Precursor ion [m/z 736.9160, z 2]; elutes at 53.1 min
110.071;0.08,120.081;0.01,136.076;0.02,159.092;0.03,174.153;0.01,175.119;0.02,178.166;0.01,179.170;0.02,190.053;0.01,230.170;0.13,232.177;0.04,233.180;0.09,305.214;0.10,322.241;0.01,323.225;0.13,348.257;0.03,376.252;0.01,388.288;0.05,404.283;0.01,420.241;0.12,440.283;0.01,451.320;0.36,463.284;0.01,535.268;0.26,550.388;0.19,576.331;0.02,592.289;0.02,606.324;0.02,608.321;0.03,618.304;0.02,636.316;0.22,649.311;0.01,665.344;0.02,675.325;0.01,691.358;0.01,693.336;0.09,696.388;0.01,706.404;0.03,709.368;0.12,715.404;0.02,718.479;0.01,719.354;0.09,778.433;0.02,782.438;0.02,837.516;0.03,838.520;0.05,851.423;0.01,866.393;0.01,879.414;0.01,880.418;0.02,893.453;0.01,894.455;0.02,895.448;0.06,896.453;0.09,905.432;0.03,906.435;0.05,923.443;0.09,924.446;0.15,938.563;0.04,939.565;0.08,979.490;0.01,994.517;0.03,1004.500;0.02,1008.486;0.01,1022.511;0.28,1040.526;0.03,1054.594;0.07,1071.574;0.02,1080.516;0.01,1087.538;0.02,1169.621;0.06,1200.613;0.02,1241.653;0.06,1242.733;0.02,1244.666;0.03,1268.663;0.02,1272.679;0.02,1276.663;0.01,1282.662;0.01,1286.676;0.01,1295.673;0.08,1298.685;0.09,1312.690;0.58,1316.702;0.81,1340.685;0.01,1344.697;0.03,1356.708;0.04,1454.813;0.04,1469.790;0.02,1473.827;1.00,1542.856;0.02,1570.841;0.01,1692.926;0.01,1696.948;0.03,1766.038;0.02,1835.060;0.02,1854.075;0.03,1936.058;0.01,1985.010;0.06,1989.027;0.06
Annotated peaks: 451.32 y(1), 550.39 y(2), 837.52 y(4), 938.56 y(5), 420.24 b(1), 535.27 b(2), 636.32 b(3), 923.44 b(5), 1022.51 b(6), 618.30 b(3)-18, 719.35 b(4)-18, 905.43 b(5)-18, 1004.50 b(6)-18, 608.32 a(3), 895.45 a(5), 994.52 a(6), 159.09 immonium W, 305.21 cleaved tag
Best hit: (tmtpro)-DDTTWVK(tmtpro) (highly likely)
Modified residues: a TMTpro tag on the N-terminus and a TMTpro tag on K7; Molecular formula: C54[13C]14H107N11[15N]4O20; Theoretical neutral mass: 1471.8168 Da; Precursor error: +0.4 ppm; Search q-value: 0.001; Protein: Microtubule-actin cross-linking factor 1 (Macf1, D3ZHV2); Protein's organism: Rattus norvegicus; Precursor neutral mass: 1471.817 Da

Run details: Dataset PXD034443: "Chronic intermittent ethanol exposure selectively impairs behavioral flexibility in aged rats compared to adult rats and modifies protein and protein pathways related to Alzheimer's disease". Taxonomy: Rattus norvegicus. Sample conditions: material: hippocampus; time: aged (70 weeks old at start); tmt mix: ethanol gavage and water gavage rats; fraction: 22. Digestion: trypsin. Data were collected on Q Exactive HF.